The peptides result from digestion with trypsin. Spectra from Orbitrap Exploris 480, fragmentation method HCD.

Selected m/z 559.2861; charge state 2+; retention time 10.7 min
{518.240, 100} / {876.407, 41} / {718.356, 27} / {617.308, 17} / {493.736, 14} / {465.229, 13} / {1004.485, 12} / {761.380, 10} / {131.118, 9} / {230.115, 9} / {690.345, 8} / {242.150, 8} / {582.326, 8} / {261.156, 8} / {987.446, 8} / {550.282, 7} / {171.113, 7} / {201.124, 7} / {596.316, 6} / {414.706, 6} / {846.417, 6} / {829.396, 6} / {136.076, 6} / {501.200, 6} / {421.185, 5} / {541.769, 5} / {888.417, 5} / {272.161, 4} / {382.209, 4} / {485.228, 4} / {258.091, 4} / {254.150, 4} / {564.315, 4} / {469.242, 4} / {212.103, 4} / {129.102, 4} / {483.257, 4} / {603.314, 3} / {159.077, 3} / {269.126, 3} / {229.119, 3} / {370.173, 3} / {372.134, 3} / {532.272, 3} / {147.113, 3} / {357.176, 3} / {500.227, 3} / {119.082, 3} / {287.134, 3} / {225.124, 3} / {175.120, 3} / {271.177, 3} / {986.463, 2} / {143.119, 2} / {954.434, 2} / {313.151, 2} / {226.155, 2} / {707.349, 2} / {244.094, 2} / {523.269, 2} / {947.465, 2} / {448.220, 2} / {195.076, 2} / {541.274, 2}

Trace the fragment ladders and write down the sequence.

For the precursor at m/z 559.2861 in charge state 2+, the neutral mass is 1116.558 Da.

y-ion ladder, read starting at the C-terminus, from H2O plus a proton (19.018):
y1 147.113: +128.095 = K
y2 261.156: +114.043 = N
y3 421.185: +160.029 = C(+57.02)
y4 518.240: +97.055 = P
y5 617.308: +99.068 = V
y6 718.356: +101.048 = T
y7 846.417: +128.061 = Q
y8 947.465: +101.048 = T
y9 1004.485: +57.020 = G
Gap from the last y ion to MH+: 113.08 = L/I

For the b series, read from the N-terminus and start from a proton (1.007):
b2 171.113: +170.106 = possibly A + V, or G + L/I (order not shown)
b3 272.161: +101.048 = T

The peptide that matches is LGTQTVPC(cam)NK, with a calculated mass of 1116.560 Da. The ladders do not distinguish L from I.

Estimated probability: 99%
Explained peaks:
y1-H2O: 129.102
a2: 143.119
y1: 147.113
int. GT: 159.077
b2: 171.113
int. TV: 201.124
int. TQ-H2O: 212.103
int. TQ: 230.115
b3-H2O: 254.150
int. PC(cam): 258.091
y2: 261.156
int. GTQ-H2O: 269.126
b3: 272.161
int. GTQ: 287.134
int. PC(cam)N: 372.134
b4-H2O: 382.209
y7-H2O^2: 414.706
y3: 421.185
y8-H2O^2: 465.229
b5-H2O: 483.257
y9-H2O^2: 493.736
y4-H2O: 500.227
y4: 518.240
precursor-H2O^2: 550.282
b6-H2O: 582.326
y5: 617.308
y6: 718.356
y7-NH3: 829.396
y7: 846.417
y8: 947.465
b9-NH3: 954.434
y9: 1004.485